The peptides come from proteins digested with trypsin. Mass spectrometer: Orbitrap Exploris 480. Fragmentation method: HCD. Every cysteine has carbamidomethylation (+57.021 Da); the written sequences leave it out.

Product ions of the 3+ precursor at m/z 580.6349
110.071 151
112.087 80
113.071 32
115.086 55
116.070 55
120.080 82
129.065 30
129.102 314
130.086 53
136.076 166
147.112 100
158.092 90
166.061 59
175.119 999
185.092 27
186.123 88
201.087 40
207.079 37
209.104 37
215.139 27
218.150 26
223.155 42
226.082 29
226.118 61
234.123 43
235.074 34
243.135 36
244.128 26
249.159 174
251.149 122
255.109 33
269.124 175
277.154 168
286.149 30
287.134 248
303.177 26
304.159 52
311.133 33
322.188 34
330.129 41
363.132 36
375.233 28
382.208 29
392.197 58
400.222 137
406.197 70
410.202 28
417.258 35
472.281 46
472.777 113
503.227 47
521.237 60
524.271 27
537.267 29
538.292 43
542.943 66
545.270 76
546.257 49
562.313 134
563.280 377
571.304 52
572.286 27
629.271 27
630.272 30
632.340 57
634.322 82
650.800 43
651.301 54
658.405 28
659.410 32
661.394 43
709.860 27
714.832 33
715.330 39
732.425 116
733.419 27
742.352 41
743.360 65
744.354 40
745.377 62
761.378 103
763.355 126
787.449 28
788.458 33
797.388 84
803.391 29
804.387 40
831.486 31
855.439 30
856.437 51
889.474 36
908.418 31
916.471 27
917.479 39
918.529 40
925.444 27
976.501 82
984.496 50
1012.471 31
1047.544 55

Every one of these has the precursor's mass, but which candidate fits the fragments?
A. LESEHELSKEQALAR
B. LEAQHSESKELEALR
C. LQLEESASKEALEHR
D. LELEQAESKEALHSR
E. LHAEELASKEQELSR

Best fit: E

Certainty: confident, 99%
Explained peaks:
  175.12 y1
  110.07 imm H
  251.15 b2
  761.38 y6
  158.09 y1-17
  976.50 y8
  112.09 imm R-17
  542.94 y14^3+
  743.36 y6-18
  745.38 y13^2+
  226.12 b4^2+
  632.34 y5
  1047.54 y9
  223.16 a2
  330.13 int. AEE
  744.35 y6-17
  889.47 y7
  322.19 b3
  375.23 y3
  709.86 y12^2+
  524.27 y9^2+
  244.13 y4-17^2+